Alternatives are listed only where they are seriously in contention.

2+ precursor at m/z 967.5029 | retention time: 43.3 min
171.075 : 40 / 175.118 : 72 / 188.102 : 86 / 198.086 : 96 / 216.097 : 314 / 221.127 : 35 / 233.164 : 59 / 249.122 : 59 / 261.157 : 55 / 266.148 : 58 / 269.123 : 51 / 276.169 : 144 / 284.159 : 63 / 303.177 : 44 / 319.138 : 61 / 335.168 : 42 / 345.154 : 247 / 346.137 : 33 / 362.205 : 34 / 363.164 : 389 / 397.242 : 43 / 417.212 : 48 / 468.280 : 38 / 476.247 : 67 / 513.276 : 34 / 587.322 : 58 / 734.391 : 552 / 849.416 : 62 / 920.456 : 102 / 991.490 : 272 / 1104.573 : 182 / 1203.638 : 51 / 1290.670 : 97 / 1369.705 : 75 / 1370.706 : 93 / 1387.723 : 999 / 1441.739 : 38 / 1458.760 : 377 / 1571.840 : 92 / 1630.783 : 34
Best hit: NTFIAPSVLAADFGNLQR [almost certain, 99%]
Theoretical neutral mass: 1933.0058 Da | Precursor mass error: -7.5 ppm | Protein: Ribulose-phosphate 3-epimerase (rpe, A5FK05) | Neutral mass: 1932.991 Da | Order not fixed by the main ion series: N1-T2, G14-L16
Marked peaks: y1 175.118; a2 188.102; b2-H2O 198.086; b2 216.097; int TF-CO 221.127; int FI-CO 233.164; int TF 249.122; int FI 261.157; int PSV-H2O 266.148; int PSV 284.159; y2 303.177; int FGN 319.138; a3 335.168; b3-H2O 345.154; b3-NH3 346.137; int TFI 362.205; b3 363.164; int PSVL 397.242; int PSVLA 468.280; b4 476.247; y4-NH3 513.276; y5 587.322; y6 734.391; y7 849.416; y8 920.456; y9 991.490; y10 1104.573; y11 1203.638; y12 1290.670; y13-H2O 1369.705; y13-NH3 1370.706; y13 1387.723; y14-NH3 1441.739; y14 1458.760; y15 1571.840

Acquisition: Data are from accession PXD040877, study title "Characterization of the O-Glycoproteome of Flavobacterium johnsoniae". The sample originates from Flavobacterium johnsoniae UW101. Experimental condition: strain: UW101; material: soluble fraction; extract: SDS-PAGE gel bands, trypsin digest. The digestion used trypsin. The spectra were recorded on Orbitrap Fusion Lumos.